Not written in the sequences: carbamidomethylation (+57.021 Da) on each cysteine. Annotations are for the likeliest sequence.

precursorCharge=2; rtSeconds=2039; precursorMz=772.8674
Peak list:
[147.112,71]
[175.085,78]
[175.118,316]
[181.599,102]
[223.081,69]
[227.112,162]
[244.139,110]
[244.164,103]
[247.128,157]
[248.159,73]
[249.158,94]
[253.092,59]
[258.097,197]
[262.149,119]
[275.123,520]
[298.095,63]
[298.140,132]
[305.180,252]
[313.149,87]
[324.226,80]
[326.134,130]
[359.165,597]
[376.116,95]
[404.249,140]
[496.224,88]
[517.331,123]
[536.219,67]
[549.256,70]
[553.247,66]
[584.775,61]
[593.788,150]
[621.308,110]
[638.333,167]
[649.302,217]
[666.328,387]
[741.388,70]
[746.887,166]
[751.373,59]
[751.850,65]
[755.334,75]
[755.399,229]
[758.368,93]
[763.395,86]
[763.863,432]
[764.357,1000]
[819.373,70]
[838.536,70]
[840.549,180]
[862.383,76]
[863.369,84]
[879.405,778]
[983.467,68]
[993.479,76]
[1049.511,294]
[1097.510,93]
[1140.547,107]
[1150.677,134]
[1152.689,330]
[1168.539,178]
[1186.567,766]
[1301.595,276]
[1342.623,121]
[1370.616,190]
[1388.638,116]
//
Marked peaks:
* 175.118 = y1 +R
* 879.405 = y7
* 1049.511 = y9 +GL
* 1186.567 = y10 +H
* 593.788 = y10^2
* 1301.595 = y11 +D
* 244.139 = b2 +SR
* 359.165 = b3 +D
* 496.224 = b4 +H
* 553.247 = b5 +G
* 666.328 = b6 +L
* 983.467 = b9 +PGY
* 1097.510 = b10 +N
* 549.256 = b10^2
* 1168.539 = b11 +A
* 584.775 = b11^2
* 1370.616 = b12 +W[Oxidation]
* 862.383 = y7-17
* 227.112 = b2-17
* 536.219 = b5-17
* 649.302 = b6-17
* 638.333 = a6
* 1140.547 = a11
* 1342.623 = a12
* 763.863 = p-18^2
* 764.357 = p-17^2
* 253.092 = int. DH
Peptide: SRDHGLPGYNAW[Oxidation]R
Est. probability: 0.90
Modified residues: oxidation on W12 | Precursor error: -5.0 ppm | Backbone bonds with an ion: 9 of 12 | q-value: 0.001 | Measured neutral mass: 1543.720 Da | Residues whose order the peaks leave open: S1-R2, P7-Y9

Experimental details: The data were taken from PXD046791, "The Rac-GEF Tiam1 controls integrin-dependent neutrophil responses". Source organism: Mus musculus. Sample details: material: neutrophils; treatment: fMLP; bait GST-Rac1-G15A; extract: GST-Rac1-G15A pull-down, high-pH reversed-phase fractions. The digesting enzyme was trypsin. MS instrument: Orbitrap Fusion Lumos | fragmentation: HCD.